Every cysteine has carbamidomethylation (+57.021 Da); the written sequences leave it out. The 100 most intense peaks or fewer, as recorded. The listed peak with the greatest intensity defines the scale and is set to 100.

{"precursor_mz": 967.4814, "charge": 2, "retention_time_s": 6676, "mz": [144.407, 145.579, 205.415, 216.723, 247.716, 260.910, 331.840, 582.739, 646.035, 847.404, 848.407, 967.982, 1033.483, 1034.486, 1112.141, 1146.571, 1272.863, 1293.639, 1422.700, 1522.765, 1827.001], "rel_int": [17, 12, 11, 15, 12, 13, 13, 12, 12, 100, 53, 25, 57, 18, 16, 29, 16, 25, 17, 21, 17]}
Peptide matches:
#1 KDPATGAFLWPGFGENAR (very likely, 90%)
Modified residues: none
Formula: C89H128N24O25
Theoretical neutral mass: 1932.9482 Da
Precursor error: +0.0 ppm
Intensity explained: 59%
Protein match: phosphoenolpyruvate carboxykinase (GTP) (LOC115570473, A0A671VLK4)
Protein positions: 520-537
Organism: Sparus aurata
Precursor neutral mass: 1932.948 Da
Order taken from the database: K1-A4, T5-A7, P11-R18
Labelled peaks:
mz,ion
847.40,y8
1033.48,y9
1146.57,y10
1293.64,y11
1522.77,y14
848.41,y8+i
1034.49,y9+i

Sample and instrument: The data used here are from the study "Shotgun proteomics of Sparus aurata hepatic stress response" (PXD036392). The sample is from Sparus aurata. Conditions of this sample: material: liver; trial: hypoxia; time: 48 h. Digestion was done with trypsin. The experiment used Q Exactive as its mass spectrometer.